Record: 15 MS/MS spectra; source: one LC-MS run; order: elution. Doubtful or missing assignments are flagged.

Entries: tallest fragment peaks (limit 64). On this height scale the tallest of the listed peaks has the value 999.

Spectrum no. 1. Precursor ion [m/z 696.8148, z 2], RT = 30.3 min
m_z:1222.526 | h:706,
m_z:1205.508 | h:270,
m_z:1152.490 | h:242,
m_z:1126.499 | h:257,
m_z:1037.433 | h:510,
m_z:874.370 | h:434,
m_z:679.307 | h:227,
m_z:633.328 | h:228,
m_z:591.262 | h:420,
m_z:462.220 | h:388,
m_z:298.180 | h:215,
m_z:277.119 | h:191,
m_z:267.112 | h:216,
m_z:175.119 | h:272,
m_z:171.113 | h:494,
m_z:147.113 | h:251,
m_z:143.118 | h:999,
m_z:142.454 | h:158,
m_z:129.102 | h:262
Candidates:
#1 AVANYD[-18.0106]SVEEGEK (confidence 0.60)
#2 AVANYDS[-18.0106]VEEGEK (confidence 0.25)
The doubt is over which residue is modified.
Taxon: Homo sapiens
Peak identities, assuming the first: {"a2": 143.118, "y11": 1222.526, "y9": 1037.433, "b2": 171.113, "y8": 874.370, "y5": 591.262, "y4": 462.220, "y11-NH3": 1205.508, "y1-H2O": 129.102, "y1": 147.113}

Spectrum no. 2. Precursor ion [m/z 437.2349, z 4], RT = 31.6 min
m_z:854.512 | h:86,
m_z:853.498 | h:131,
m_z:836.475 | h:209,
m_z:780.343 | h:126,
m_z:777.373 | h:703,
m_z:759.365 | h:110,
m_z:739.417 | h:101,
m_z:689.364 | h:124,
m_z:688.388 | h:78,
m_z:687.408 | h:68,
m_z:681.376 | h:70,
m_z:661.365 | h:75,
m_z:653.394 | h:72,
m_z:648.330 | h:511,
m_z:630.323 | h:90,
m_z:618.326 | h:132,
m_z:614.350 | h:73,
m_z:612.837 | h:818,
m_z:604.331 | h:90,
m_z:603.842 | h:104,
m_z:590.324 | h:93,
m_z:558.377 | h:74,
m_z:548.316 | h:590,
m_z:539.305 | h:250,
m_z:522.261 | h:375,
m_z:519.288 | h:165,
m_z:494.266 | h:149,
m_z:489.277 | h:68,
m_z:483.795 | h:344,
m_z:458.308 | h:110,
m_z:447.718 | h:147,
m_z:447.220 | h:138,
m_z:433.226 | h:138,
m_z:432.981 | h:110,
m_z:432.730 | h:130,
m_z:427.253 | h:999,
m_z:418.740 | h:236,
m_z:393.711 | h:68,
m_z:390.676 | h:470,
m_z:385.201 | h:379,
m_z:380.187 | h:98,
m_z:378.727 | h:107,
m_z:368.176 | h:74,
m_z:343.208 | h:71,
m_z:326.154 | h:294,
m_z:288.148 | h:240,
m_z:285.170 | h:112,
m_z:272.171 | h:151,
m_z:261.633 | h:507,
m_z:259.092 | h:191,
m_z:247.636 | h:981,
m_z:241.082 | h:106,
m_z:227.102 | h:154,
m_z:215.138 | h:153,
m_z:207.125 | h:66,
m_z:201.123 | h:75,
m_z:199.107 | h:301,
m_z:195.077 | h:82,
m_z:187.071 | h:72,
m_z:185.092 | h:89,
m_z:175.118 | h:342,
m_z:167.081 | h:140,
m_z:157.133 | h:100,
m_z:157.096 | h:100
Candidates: unassigned

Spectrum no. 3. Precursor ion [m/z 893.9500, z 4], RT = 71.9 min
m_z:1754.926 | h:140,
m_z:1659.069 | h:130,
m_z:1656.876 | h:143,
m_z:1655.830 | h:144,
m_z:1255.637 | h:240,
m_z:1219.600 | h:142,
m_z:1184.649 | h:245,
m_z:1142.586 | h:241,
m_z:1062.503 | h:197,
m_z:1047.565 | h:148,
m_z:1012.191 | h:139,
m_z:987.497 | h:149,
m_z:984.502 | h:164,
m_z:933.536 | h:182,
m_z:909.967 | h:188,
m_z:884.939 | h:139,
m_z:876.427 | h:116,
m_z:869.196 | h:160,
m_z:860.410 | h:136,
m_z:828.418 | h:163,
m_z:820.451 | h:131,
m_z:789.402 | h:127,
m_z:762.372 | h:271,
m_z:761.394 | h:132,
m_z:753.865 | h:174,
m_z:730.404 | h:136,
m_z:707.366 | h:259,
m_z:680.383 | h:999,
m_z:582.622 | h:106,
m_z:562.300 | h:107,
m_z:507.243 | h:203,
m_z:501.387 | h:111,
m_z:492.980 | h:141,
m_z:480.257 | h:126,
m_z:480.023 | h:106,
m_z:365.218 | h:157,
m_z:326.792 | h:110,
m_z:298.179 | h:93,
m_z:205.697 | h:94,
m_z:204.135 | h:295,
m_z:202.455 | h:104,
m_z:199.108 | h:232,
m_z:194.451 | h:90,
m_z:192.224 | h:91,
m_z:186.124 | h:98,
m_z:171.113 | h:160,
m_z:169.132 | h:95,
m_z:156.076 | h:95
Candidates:
#1 TPLSAAAHTHPVYC[+57.0215]VNVVGTQNAHNLISISTDGK (confidence 0.85)
Monoisotopic mass: 3571.7842 Da; Error: -3.7 ppm
Peak identities: {"y2": 204.135, "y7": 707.366, "y11": 1184.649, "b2": 199.108, "y5": 507.243, "b17^2": 909.967, "y9": 933.536, "b14^2": 753.865, "y19^2": 984.502, "y16^2": 828.418, "a2": 171.113, "b10": 987.497, "y10": 1047.565, "y16": 1655.830, "y17": 1754.926, "b16^2": 860.410, "y8": 820.451, "y2-H2O": 186.124, "internal PLS": 298.179}

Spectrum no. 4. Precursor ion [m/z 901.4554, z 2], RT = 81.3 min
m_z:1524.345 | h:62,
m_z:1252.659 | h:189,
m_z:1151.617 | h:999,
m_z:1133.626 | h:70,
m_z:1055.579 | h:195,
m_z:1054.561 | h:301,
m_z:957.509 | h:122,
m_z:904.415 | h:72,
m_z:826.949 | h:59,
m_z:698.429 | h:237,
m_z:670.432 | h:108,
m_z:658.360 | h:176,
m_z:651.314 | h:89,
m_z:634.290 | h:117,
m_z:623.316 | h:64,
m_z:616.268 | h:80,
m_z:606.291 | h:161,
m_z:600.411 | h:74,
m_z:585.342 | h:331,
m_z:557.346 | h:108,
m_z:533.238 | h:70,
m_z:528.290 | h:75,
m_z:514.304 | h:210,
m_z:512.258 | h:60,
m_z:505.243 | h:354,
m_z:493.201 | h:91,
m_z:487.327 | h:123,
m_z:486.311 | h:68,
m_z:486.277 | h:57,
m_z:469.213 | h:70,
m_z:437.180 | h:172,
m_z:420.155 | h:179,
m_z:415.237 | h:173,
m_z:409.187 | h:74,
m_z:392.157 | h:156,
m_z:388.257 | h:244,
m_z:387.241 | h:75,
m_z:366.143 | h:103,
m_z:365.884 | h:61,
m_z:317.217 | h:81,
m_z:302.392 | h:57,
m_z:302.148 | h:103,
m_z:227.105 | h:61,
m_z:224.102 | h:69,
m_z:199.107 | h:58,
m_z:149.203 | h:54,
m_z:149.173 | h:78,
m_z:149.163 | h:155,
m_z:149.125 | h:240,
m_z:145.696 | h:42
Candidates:
#1 D[-18.0106]GPNALTPPPTTPEWVK (confidence 0.35)
Peak identities: {"y10": 1151.617, "y9": 1054.561, "y11": 1252.659, "b5-NH3": 420.155, "y5": 658.360, "y3-NH3": 415.237, "b5": 437.180, "y8": 957.509, "b7-NH3": 634.290, "b4": 366.143, "b7": 651.314, "a5": 409.187, "b6-NH3": 533.238, "a3": 224.102, "a7": 623.316}

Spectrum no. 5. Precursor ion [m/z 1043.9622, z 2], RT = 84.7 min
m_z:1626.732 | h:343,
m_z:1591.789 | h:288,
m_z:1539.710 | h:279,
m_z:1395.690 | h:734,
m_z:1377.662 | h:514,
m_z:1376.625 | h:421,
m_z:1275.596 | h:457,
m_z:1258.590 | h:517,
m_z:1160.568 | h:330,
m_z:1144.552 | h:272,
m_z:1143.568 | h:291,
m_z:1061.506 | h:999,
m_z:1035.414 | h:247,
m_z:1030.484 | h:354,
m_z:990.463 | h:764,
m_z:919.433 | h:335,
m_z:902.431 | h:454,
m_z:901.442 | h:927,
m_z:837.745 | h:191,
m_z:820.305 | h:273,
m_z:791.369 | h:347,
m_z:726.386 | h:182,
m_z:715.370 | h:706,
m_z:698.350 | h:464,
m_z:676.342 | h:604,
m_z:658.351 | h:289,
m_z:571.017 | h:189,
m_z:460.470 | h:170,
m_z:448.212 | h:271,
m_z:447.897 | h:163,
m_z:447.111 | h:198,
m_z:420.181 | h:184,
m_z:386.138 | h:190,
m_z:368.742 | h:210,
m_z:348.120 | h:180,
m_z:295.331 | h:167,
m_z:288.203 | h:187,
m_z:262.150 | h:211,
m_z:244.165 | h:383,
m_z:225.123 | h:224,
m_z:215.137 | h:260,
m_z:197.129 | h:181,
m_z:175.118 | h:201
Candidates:
#1 ELGC[+57.0215]SYTDVAAQDGEAMLR isolated at M+1 (confidence 0.99)
Monoisotopic mass: 2084.9143 Da; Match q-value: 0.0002; Taxon: Homo sapiens
Peak identities: {"y10": 1061.506, "y9": 990.463, "y6": 676.342, "y12": 1275.596, "y7": 791.369, "y15": 1626.732, "y8": 919.433, "y11": 1160.568, "y14": 1539.710, "a2": 215.137, "b2-H2O": 225.123, "y1": 175.118, "y2": 288.203}

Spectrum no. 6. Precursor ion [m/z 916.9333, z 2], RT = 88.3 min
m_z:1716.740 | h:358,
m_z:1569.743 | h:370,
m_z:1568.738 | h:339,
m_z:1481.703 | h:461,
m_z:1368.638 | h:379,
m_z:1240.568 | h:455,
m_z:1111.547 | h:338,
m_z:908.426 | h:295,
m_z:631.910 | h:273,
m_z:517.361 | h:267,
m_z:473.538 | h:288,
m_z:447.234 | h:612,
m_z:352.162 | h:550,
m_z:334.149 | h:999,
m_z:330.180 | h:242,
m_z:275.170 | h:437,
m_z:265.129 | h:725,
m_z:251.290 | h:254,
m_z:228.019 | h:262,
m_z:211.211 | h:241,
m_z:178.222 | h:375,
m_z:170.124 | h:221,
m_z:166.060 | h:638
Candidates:
#1 [+27.9949]-HVSIQEAESYAESVGAK (confidence 0.40)
Peak identities: {"b3-H2O": 334.149, "b2": 265.129, "b1": 166.060, "b4-H2O": 447.234, "b3": 352.162, "y14": 1481.703, "y12": 1240.568, "y3": 275.170, "y13": 1368.638, "y15 M+1": 1569.743, "y15": 1568.738, "precursor-NH3^2": 908.426}

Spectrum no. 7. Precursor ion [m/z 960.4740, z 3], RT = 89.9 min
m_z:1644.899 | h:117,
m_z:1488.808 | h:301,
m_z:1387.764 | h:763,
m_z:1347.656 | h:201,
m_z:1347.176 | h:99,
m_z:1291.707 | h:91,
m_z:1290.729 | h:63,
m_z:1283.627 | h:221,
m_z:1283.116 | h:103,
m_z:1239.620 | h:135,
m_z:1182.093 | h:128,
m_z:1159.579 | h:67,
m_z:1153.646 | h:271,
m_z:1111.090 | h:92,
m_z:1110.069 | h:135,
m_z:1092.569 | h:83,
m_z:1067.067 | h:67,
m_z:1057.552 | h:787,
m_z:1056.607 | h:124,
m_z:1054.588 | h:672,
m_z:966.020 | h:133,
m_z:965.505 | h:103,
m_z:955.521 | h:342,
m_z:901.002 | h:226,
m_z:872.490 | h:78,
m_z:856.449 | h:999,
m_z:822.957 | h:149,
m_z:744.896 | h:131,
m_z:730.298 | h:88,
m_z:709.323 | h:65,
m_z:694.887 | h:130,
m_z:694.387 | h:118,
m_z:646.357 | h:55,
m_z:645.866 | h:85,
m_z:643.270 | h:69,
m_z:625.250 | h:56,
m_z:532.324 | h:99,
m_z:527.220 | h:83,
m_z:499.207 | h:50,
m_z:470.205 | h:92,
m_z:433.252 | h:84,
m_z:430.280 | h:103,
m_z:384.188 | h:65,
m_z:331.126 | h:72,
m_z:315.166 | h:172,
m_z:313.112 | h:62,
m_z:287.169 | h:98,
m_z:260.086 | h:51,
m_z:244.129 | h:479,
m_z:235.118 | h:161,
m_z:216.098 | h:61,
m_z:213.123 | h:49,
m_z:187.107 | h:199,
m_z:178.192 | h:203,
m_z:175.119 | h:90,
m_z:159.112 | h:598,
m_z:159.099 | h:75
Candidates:
#1 SVGASDGSSW[+15.9949]EGVGVTPHVVVPAEEALAR (confidence 0.75)
Peak identities: {"y8": 856.449, "y20-H2O^2": 1057.552, "y13": 1387.764, "y10": 1054.588, "a2": 159.112, "b3": 244.129, "y9": 955.521, "y14": 1488.808, "y11": 1153.646, "y18^2": 901.002, "y25^2 M+1": 1283.627, "b2": 187.107, "b4": 315.166, "internal PH": 235.118, "y16^2": 822.957, "y24^2": 1239.620, "y21^2": 1110.069, "y13^2 M+1": 694.887, "y23^2": 1182.093, "y13^2": 694.387, "y16": 1644.899, "y4": 430.280, "y19^2": 965.505, "y25^2": 1283.116, "internal PHVVV": 532.324, "y27^2": 1347.176, "a4": 287.169, "y1": 175.119, "b9-H2O": 730.298, "y12^2": 645.866, "internal PHVV": 433.252, "y17^2": 872.490, "internal GASD": 331.126, "b8-H2O": 643.270, "b5-H2O": 384.188, "y12": 1290.729, "internal GAS": 216.098, "internal SDG": 260.086, "b6-H2O": 499.207}

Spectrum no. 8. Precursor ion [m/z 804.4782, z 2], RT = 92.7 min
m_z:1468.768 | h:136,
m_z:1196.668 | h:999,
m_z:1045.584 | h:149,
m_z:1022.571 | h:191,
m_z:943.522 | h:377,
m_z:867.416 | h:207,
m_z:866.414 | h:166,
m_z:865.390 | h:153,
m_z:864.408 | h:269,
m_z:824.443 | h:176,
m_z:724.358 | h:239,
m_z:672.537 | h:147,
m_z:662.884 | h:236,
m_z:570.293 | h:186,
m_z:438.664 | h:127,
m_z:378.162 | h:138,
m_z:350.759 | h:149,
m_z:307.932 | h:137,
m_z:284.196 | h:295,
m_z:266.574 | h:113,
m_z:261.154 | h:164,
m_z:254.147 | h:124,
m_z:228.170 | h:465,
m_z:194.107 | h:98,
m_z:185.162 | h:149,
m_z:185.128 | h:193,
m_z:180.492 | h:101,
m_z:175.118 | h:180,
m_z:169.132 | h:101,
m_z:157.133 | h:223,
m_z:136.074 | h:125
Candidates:
#1 AIVKPGVPMEIVLNK (confidence 0.90)
Monoisotopic mass: 1606.9480 Da; Error: -3.8 ppm; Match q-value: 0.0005; Taxon: Homo sapiens; Cleavage: one end was not made by the enzyme
Peak identities: {"y11": 1196.668, "internal VK": 228.170, "y8": 943.522, "b3": 284.196, "y12^2": 662.884, "a2": 157.133, "b2": 185.128, "b10": 1022.571, "internal PMEIV": 570.293, "y2": 261.154, "internal PGV": 254.147}

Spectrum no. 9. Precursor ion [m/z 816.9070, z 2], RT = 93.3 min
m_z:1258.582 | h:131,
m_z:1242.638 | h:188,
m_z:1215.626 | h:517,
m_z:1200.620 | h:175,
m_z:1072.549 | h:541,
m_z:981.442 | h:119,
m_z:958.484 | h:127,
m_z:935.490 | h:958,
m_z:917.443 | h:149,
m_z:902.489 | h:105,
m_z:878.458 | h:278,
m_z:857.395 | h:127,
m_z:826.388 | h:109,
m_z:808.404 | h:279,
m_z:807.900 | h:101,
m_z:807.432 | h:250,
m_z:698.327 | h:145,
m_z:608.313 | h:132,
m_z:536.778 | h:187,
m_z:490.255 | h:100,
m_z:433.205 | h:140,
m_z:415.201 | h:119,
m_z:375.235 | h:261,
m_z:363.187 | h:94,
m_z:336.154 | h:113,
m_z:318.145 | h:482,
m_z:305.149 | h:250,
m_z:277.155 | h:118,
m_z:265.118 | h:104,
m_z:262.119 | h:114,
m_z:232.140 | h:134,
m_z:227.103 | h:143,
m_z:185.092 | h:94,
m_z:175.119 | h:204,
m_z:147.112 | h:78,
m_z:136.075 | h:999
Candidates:
#1 [+27.9949]-LYQQHGAGLFDVTR (confidence 0.85)
Monoisotopic mass: 1631.8056 Da; Error: -3.8 ppm; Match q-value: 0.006; Taxon: Homo sapiens
Peak identities: {"immonium Y": 136.075, "y9": 935.490, "y10": 1072.549, "precursor-NH3^2": 808.404, "y8": 878.458, "y3": 375.235, "y7": 807.432, "b2": 305.149, "y1": 175.119, "y10^2": 536.778, "y11": 1200.620, "b5": 698.327, "b3": 433.205, "b11": 1258.582, "b3-H2O": 415.201, "a2": 277.155, "b7": 826.388, "precursor-H2O^2": 807.900, "y4": 490.255}

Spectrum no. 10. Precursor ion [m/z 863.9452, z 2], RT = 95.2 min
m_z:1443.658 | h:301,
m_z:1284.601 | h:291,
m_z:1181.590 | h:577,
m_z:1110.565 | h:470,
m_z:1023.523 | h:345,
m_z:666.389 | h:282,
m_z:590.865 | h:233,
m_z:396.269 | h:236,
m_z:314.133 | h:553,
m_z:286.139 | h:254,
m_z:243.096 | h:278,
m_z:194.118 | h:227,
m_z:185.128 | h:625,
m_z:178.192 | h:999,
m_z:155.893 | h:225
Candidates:
#1 IAVDFASEDIYDKIK (confidence 0.90)
Monoisotopic mass: 1725.8825 Da; Error: -3.9 ppm; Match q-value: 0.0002; Taxon: Homo sapiens; Cleavage: one end was not made by the enzyme
Peak identities: {"b2": 185.128, "y10": 1181.590, "y9": 1110.565, "y8": 1023.523, "y5": 666.389, "internal AVD": 286.139}

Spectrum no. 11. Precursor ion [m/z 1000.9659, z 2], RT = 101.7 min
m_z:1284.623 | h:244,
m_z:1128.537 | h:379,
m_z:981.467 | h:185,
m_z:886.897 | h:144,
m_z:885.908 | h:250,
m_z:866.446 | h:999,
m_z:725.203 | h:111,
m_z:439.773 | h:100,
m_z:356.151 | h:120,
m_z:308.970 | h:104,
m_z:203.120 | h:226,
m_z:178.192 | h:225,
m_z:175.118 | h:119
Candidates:
#1 MVPSGNMGVFDPTEIHNR (confidence 0.90)
Monoisotopic mass: 1999.9244 Da; Error: -3.6 ppm; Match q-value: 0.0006; Taxon: Homo sapiens; Cleavage: one end was not made by the enzyme
Peak identities: {"y7": 866.446, "y9": 1128.537, "y16^2": 885.908, "y11": 1284.623, "a2": 203.120, "y8": 981.467, "internal PSGN": 356.151, "y1": 175.118}

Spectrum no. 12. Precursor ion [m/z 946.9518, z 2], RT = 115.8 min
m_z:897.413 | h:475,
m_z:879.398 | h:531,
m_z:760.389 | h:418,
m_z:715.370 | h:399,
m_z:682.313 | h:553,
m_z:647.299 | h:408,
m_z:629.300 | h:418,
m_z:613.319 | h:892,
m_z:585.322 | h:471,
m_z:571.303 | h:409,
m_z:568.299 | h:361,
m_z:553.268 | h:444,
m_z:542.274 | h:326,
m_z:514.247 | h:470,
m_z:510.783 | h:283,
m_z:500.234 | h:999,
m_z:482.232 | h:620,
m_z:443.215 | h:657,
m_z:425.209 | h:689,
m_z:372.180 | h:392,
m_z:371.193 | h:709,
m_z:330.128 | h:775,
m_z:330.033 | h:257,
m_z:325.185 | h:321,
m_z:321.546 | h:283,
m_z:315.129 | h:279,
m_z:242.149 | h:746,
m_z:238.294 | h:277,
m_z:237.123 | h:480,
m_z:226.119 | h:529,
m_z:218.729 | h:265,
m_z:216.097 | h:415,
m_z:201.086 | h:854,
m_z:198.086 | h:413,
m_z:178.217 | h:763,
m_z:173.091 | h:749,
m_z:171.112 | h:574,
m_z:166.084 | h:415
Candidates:
#1 AVAEQ[+0.9840]LFGPQAQAENTAF (confidence 0.90)
Monoisotopic mass: 1891.8952 Da; Error: -3.3 ppm; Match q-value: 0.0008; Taxon: Homo sapiens
Peak identities: {"b5": 500.234, "b6": 613.319, "internal AEQ[+0.9840]": 330.128, "b3": 242.149, "b4": 371.193, "internal AEQ[+0.9840]L": 443.215, "b5-H2O": 482.232, "b2": 171.112, "y2": 237.123, "a6": 585.322, "b7": 760.389, "y1": 166.084, "internal AEN": 315.129}

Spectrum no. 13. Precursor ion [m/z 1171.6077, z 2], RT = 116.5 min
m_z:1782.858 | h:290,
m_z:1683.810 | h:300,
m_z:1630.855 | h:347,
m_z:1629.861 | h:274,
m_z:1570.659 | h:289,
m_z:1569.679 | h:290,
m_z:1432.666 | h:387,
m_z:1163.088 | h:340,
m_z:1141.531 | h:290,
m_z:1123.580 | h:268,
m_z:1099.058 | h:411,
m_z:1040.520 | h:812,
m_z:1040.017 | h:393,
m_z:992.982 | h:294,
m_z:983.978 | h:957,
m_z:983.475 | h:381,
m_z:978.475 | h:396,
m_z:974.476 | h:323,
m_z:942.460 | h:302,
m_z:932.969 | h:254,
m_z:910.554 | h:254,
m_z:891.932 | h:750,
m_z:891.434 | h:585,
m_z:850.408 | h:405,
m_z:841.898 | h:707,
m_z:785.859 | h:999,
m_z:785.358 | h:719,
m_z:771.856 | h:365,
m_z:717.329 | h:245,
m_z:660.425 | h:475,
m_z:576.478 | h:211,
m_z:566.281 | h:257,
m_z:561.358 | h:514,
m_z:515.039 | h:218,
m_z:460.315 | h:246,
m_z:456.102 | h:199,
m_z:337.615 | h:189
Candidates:
#1 PPIEEFHQYYQHIVTTLVK (confidence 0.99)
Monoisotopic mass: 2341.2107 Da; Error: -4.2 ppm; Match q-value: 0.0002; Taxon: Homo sapiens; Cleavage: one end was not made by the enzyme
Peak identities: {"b12^2 M+1": 785.859, "b16-NH3^2": 983.978, "b17-NH3^2": 1040.520, "b14^2 M+1": 891.932, "b12^2": 785.358, "b13^2": 841.898, "b14^2": 891.434, "y5": 561.358, "y6": 660.425, "b7": 850.408, "b8": 978.475, "b17-H2O^2": 1040.017, "b11": 1432.666, "b16-H2O^2": 983.475, "y13 M+1": 1630.855, "precursor-NH3^2": 1163.088, "b9": 1141.531, "y13": 1629.861, "b5": 566.281, "y4": 460.315}

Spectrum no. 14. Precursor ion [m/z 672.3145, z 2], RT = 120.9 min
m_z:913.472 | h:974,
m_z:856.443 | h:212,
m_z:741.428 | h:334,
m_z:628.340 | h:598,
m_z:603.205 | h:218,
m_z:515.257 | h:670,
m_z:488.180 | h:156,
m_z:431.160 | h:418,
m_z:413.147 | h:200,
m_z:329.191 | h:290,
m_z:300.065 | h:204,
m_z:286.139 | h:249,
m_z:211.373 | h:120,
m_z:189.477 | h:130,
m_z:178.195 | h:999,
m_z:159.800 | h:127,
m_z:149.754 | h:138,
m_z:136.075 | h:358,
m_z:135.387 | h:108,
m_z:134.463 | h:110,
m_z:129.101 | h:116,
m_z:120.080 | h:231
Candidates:
#1 C[+39.9949]SSLGDLLGEGPR (confidence 0.70)
Peak identities: {"y9": 913.472, "y5": 515.257, "y6": 628.340, "b4": 431.160, "y7": 741.428, "y3": 329.191, "internal LGD": 286.139, "b6": 603.205, "y8": 856.443, "b3-H2O": 300.065, "b4-H2O": 413.147, "b5": 488.180}

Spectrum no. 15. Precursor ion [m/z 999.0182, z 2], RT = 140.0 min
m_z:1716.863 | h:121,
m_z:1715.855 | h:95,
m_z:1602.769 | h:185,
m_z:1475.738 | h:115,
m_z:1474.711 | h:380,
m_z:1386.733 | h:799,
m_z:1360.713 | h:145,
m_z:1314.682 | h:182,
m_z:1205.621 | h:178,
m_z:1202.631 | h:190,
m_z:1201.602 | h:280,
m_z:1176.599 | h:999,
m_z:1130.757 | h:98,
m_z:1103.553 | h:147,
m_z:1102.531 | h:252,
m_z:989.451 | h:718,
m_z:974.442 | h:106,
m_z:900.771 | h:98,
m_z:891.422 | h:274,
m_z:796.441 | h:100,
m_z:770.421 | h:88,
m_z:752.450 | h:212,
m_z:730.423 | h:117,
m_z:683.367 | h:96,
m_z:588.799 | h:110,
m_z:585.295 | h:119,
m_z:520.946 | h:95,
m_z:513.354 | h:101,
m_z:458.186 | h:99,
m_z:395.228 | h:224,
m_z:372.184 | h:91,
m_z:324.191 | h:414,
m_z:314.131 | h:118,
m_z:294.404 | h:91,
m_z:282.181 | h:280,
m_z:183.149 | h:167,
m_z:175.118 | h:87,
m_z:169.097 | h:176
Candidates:
#1 PALLQC[+57.0215]IVLPFC[+57.0215]PESPR (confidence 0.99)
Monoisotopic mass: 1996.0274 Da; Error: -2.8 ppm; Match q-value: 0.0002; Taxon: Homo sapiens; Cleavage: one end was not made by the enzyme
Peak identities: {"y8": 989.451, "y12": 1474.711, "b3": 282.181, "y10": 1201.602, "y9": 1102.531, "y13": 1602.769, "y11": 1314.682, "b2": 169.097, "y14 M+1": 1716.863, "y5": 585.295, "internal PES": 314.131, "b7": 796.441, "y14": 1715.855, "y1": 175.118}

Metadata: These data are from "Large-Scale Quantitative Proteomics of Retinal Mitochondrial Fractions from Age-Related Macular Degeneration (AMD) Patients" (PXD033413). The biological material was derived from Homo sapiens. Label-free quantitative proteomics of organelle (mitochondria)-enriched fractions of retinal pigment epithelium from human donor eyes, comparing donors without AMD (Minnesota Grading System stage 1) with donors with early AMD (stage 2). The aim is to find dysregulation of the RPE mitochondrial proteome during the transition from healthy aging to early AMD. The sample: material: retinal pigment epithelium, organelle-enriched fraction; clinical group: early AMD (Minnesota Grading System stage 2). Proteins were digested with trypsin. Which instrument? Orbitrap Fusion Lumos.